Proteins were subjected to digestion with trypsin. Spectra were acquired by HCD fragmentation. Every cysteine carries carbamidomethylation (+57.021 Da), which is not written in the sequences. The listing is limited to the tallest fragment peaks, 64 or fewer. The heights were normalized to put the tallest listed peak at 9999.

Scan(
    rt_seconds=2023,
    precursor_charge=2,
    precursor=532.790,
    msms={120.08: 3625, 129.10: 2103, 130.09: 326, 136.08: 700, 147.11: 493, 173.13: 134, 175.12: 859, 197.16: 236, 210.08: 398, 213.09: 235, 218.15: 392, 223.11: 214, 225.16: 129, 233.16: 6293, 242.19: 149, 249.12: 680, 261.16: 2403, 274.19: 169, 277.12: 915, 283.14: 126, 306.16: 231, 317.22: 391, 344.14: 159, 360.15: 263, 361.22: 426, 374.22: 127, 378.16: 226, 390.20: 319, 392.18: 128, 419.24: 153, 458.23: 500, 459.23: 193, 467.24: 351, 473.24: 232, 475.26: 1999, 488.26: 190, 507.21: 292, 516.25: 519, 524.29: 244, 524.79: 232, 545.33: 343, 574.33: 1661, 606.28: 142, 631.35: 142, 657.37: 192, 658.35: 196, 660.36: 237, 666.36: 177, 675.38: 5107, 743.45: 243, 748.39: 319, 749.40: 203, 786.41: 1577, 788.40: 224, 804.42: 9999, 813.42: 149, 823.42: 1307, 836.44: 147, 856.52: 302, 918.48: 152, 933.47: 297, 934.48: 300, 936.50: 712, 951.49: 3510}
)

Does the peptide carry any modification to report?
Modifications to report: none.

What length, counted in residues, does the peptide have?
9 amino acid residues.

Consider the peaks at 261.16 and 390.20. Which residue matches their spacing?
Observed difference: 129.04. Matching residue: glutamate (E). Residue mass: 129.04.

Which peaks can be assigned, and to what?
y1+ 175.12, y2+ 274.19, y3+ 361.22, y4+ 475.26, y5+ 574.33, y6+ 675.38, y7+ 804.42, y8+ 951.49, b2+ 261.16, b3+ 390.20, y4-NH3+ 458.23, y6-H2O+ 657.37, y6-NH3+ 658.35, y7-H2O+ 786.41, y8-H2O++ 467.24, b4-H2O+ 473.24, a2+ 233.16, int. FE-CO 249.12, int. FE 277.12, int. FET-H2O 360.15, int. FET 378.16, immonium F 120.08

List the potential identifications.
IFETVNSVR
Confidence: high

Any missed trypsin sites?
Missed sites: 0.

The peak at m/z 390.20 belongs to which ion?
m/z 390.20 is due to b3+, that is, the first 3 residues (IFE), charge 1+.

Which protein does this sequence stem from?
Serine/threonine-protein kinase N2 (PKN2, Q16513), residues 708 to 716.

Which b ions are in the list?
b2 and b3.